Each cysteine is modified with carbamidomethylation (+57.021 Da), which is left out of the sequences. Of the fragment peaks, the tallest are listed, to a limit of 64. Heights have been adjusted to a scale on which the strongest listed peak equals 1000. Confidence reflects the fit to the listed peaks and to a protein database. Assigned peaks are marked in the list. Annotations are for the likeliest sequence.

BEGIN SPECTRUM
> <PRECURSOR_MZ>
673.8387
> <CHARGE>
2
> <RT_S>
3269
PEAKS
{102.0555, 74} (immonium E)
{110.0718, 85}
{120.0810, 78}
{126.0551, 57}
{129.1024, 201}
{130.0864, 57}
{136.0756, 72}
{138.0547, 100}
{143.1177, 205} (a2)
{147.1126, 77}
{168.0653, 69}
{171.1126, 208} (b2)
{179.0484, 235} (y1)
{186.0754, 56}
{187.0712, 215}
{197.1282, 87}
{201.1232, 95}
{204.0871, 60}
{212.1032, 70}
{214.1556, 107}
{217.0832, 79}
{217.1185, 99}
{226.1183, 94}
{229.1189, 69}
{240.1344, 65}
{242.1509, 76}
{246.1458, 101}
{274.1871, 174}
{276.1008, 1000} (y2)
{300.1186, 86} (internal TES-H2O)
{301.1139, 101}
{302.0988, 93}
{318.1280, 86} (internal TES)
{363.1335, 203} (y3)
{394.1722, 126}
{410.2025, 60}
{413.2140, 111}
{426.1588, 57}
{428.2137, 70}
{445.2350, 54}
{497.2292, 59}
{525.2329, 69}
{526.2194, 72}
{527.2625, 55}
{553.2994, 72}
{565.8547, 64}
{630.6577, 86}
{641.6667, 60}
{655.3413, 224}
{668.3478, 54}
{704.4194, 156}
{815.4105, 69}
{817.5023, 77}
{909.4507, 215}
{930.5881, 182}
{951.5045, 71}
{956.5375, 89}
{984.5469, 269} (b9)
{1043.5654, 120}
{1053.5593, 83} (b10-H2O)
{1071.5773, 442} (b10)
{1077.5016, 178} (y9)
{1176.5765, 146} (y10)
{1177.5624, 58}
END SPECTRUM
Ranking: {"AVVSQRLTESPC": "favoured, 80%", "anything else": "outside chance, 20%"}
Observed mass: 1345.663 Da

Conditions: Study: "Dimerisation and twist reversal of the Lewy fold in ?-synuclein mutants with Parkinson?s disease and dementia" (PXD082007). Sample source (organism): Homo sapiens. Experimental condition: material: brain; extract: sarkosyl-insoluble fraction; method: label-free LC-MS/MS, Q Exactive Plus. The proteins had been digested by trypsin. Note that fragmentation was by HCD.